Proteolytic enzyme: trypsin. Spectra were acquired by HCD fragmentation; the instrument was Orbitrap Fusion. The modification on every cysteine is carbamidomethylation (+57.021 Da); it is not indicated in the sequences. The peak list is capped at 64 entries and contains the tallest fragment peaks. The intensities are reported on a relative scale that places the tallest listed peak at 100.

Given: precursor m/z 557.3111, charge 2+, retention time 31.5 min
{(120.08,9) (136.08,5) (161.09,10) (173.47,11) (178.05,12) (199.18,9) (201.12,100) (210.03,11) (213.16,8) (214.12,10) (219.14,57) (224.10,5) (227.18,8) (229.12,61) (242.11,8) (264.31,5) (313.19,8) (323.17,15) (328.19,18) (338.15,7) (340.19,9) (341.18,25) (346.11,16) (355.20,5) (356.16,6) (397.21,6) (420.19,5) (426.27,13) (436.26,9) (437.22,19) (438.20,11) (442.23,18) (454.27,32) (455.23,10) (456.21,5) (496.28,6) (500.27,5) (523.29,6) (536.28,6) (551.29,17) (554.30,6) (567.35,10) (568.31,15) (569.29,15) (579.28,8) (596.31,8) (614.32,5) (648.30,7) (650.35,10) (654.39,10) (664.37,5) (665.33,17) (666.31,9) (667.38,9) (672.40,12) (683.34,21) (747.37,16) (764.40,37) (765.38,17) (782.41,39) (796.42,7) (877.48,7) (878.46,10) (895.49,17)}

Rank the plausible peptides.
{"DIVNPGSVILS": "99%"}

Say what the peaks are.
{"internal IL-CO": 199.18, "a2": 201.12, "internal IV": 213.16, "internal VN": 214.12, "y2": 219.14, "internal PGS-H2O": 224.10, "internal IL": 227.18, "b2": 229.12, "internal PGS": 242.11, "b3": 328.19, "internal PGSV": 341.18, "internal NPGS": 356.16, "b4": 442.23, "internal PGSVI": 454.27, "internal PGSVIL": 567.35, "a6": 568.31, "b6-NH3": 579.28, "b6": 596.31, "y7-H2O": 654.39, "b7-H2O": 665.33, "b7-NH3": 666.31, "y7": 672.40, "b7": 683.34, "b8-H2O": 764.40, "b8-NH3": 765.38, "b8": 782.41, "b9-H2O": 877.48, "b9-NH3": 878.46, "b9": 895.49}

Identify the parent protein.
Isocitrate dehydrogenase [NADP] (icdA, Q1Q2X7, Kuenenia stuttgartiensis), residues 355 to 365.

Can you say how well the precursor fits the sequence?
Error -0.1 ppm vs. calculated m/z 557.3111.